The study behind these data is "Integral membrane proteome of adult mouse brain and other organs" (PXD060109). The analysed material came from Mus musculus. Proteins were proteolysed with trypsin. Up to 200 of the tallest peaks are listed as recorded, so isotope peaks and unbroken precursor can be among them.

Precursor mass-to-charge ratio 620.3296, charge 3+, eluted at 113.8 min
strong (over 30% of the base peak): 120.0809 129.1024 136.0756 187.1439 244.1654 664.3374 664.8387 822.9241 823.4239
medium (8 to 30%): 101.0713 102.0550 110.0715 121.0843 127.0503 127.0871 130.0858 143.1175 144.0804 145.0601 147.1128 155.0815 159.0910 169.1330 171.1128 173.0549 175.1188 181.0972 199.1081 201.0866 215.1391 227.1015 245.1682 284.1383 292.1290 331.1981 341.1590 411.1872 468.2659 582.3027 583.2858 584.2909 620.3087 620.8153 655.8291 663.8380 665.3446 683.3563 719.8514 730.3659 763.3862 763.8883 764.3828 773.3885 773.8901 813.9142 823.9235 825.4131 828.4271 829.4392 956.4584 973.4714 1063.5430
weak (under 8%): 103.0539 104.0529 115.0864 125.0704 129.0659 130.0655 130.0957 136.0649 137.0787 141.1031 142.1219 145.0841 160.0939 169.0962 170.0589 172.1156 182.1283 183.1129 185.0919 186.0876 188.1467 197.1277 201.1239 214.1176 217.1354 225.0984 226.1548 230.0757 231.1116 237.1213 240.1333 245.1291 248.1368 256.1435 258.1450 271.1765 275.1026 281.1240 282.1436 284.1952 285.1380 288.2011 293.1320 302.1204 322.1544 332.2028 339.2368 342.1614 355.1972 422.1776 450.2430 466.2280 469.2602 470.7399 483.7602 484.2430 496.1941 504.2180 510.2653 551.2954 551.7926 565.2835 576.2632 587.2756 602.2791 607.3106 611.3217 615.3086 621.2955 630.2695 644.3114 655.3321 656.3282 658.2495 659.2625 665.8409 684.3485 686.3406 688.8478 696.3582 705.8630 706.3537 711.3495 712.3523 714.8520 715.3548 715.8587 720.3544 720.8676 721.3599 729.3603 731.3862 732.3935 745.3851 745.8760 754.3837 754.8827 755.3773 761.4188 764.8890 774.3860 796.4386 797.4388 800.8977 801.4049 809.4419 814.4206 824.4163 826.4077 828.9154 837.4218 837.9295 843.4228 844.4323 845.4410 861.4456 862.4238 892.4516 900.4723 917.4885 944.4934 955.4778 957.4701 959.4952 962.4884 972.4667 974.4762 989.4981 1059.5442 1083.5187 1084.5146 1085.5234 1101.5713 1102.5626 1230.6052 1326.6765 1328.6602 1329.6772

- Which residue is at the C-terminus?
  The residue is arginine (R).

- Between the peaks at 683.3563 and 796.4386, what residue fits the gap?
  Observed 113.0823, residue mass 113.0841, matched to leucine or isoleucine (L/I).

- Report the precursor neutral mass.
  (m/z − 1.00728) × 3 = 1857.967 Da.

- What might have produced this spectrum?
  TIVSERDVYLTYMLR
Estimated confidence: 0.99
Not ruled out: none

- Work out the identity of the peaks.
  102.06 Imm-E | 104.05 Imm-M | 136.08 Imm-Y | 137.08 Imm-Y isotope | 175.12 y1 | 187.14 a2 | 188.15 a2 isotope | 197.13 b2-H2O | 215.14 b2 | 271.18 y2-NH3 | 288.20 y2 | 565.28 y4-NH3 | 582.30 y4 | 683.36 y5 | 712.35 b12-NH3++ | 720.87 b12++ | 764.38 y12-H2O++ | 764.89 y12-H2O++ isotope | 773.39 y12++ | 773.89 y12++ isotope | 774.39 y12++ 2nd isotope | 796.44 y6 | 797.44 y6 isotope | 801.40 b7 | 813.91 y13-H2O++ | 814.42 y13-H2O++ isotope | 822.92 y13++ | 823.42 y13++ isotope | 823.92 y13++ 2nd isotope | 900.47 b8 | 959.50 y7 | 1063.54 b9

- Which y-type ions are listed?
  y1, y2, y4, y5, y6, y7, y12 and y13.

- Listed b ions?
  b2, b7, b8, b9 and b12.